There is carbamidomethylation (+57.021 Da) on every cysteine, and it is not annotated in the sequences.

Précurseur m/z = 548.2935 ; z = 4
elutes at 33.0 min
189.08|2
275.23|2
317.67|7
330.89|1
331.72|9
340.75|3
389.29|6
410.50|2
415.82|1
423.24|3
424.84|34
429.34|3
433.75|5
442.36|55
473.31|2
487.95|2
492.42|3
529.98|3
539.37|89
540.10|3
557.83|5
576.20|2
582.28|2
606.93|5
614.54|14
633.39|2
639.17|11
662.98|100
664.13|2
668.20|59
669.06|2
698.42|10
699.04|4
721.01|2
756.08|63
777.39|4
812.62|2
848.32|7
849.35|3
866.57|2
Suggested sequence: GMSPPPLDAPLSIIEKDPNAK (confidence 0.99)
Elemental formula: C97H160N24O31S; Calculated mass: 2189.1402 Da; Precursor mass error: +2.1 ppm; Matched intensity: 65%; Bonds covered: 8 of 20; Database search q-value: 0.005; Protein match: Phototropin-2 (PHOT2, P93025); Residues: 874-894; Neutral mass: 2189.145 Da
Fragment assignments:
189.08|2 unassigned
275.23|2 unassigned
317.67|7 unassigned
330.89|1 unassigned
331.72|9 unassigned
340.75|3 unassigned
389.29|6 unassigned
410.50|2 unassigned
415.82|1 unassigned
423.24|3 unassigned
424.84|34 unassigned
429.34|3 y4
433.75|5 unassigned
442.36|55 y12^3+
473.31|2 b10-H2O^2+
487.95|2 unassigned
492.42|3 unassigned
529.98|3 b11-H2O^2+
539.37|89 unassigned
540.10|3 unassigned
557.83|5 y10^2+
576.20|2 unassigned
582.28|2 unassigned
606.93|5 y17^3+
614.54|14 y11^2+
633.39|2 unassigned
639.17|11 b13^2+ or y18^3+
662.98|100 y12^2+
664.13|2 unassigned
668.20|59 y19^3+
669.06|2 unassigned
698.42|10 y13^2+
699.04|4 unassigned
721.01|2 unassigned
756.08|63 y14^2+
777.39|4 b8-H2O
812.62|2 unassigned
848.32|7 b9-H2O
849.35|3 b9-H2O 13C
866.57|2 b9

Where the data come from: The sample was prepared from Arabidopsis thaliana. Recorded for this sample: material: recombinant phototropin2 protein. Protease used: trypsin. Fragmentation: CID; instrument: LTQ Orbitrap. Fragment masses are of low resolution, good to about 0.5 m/z.